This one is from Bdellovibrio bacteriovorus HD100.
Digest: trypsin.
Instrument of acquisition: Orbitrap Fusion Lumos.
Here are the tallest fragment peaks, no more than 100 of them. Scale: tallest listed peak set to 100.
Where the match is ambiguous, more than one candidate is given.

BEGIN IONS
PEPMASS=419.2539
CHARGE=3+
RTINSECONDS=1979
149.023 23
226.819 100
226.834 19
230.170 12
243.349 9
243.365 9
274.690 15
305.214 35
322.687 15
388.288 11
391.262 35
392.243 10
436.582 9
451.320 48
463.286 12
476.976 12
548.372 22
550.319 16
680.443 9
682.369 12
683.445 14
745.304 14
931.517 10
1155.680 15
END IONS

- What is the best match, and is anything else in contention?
  (+304.21)-SASTGPK(+304.21) (prob. 98%)

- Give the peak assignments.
  451.32  y1
305.21  tag ion
548.37  y2
550.32  b3
274.69  y2 2+
463.29  b2
392.24  b1